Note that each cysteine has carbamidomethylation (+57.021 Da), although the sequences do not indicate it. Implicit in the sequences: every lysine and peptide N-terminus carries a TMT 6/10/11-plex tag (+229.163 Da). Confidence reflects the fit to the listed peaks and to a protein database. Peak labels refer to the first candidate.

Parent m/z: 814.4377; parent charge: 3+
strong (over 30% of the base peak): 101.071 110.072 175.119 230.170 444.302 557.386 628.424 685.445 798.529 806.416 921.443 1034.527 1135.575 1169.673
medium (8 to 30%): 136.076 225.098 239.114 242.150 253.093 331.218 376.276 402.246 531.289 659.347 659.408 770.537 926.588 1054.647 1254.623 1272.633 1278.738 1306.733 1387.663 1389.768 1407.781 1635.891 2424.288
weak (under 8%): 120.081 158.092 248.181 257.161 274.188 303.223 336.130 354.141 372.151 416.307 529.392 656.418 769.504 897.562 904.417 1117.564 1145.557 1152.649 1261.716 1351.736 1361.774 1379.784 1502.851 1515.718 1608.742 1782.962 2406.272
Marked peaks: 101.071 Q immonium, 110.072 H immonium, 120.081 F immonium, 158.092 y(1)-NH3, 175.119 y(1), 225.098 int N[Deamidated]H-CO, 230.170 intact tag, 239.114 int HT, 242.150 int LQ, 253.093 int N[Deamidated]H, 257.161 y(2)-NH3, 274.188 y(2), 303.223 a(1), 331.218 b(1), 336.130 int N[Deamidated]HT-H2O, 354.141 int N[Deamidated]HT, 372.151 int QQN[Deamidated], 402.246 y(3), 416.307 a(2), 444.302 b(2), 529.392 a(3), 531.289 y(4), 557.386 b(3), 628.424 b(4), 659.347 y(5), 685.445 b(5), 770.537 a(6), 798.529 b(6), 806.416 y(6), 904.417 y(7)-NH3, 921.443 y(7), 926.588 b(7), 1034.527 y(8), 1054.647 b(8), 1117.564 y(9)-H2O, 1135.575 y(9), 1152.649 b(9)-NH3, 1169.673 b(9), 1254.623 y(10)-H2O, 1272.633 y(10), 1278.738 a(10), 1306.733 b(10), 1379.784 a(11), 1387.663 y(11), 1389.768 b(11)-H2O, 1407.781 b(11), 1502.851 b(12)-H2O, 1515.718 y(12), 1635.891 b(13), 1782.962 b(14)
ID: TLLAGLQQN[Deamidated]HTLDFQEQVR
P(correct): 99%
Molecular formula: C104[13C]4H174N29[15N]O34
Theoretical neutral mass: 2440.2913 Da
Precursor mass error: -0.0 ppm
Explained intensity: 90%
Cleavages seen: 18 of 18
Source protein: Uncharacterized protein SAV0968 (SAV0968, Q99VC2)
Location: 43-61
Species: Staphylococcus aureus
Precursor neutral mass: 2440.291 Da

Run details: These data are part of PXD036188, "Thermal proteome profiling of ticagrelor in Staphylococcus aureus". The sample analysed here came from Staphylococcus aureus. Recorded for this sample: tmt mix: ticagrelor doses and temperatures (2D thermal proteome profiling). Protease: trypsin. Tandem mass spectra were obtained on Q Exactive.